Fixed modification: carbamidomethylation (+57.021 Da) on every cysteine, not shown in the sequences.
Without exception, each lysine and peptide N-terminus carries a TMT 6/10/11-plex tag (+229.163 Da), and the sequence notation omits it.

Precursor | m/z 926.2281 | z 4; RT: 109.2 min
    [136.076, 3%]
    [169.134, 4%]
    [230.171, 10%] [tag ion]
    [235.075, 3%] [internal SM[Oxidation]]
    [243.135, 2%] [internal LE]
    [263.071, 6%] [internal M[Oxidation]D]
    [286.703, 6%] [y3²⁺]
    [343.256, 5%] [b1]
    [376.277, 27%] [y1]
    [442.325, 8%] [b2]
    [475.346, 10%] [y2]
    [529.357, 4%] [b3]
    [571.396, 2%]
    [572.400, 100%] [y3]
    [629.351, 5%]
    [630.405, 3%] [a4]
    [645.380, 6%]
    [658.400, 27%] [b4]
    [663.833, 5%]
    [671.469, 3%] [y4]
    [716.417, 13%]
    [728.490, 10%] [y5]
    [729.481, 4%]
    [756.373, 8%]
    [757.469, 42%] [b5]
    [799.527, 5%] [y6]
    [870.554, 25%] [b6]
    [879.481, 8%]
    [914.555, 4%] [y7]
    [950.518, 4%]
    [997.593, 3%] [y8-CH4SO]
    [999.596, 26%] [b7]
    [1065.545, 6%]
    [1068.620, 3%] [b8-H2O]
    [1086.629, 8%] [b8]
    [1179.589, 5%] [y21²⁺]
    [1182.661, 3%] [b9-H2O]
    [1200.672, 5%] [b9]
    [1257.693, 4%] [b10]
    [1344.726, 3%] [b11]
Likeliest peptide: LVSEVLESNGSSSM[Oxidation]ASVCGSTLSLM[Oxidation]DAGVPVK
Reliability: 99%
Runners-up: -
PTMs: oxidation on M14 and oxidation on M25; Theoretical neutral mass: 3700.8615 Da; Precursor error: +5.9 ppm; Cleavages seen: 18 of 31; Neutral mass: 3700.883 Da

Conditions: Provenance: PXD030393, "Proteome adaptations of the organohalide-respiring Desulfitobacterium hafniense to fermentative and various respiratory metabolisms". Sample origin: Desulfitobacterium hafniense DCB-2. Conditions of this sample: strain: DCB-2; material: cells; extract: OFF-Gel peptide fraction; fraction: 01. The protein sample was treated with trypsin for digestion. The peptide ions were fragmented by HCD; the mass spectrometer was Orbitrap Fusion Lumos.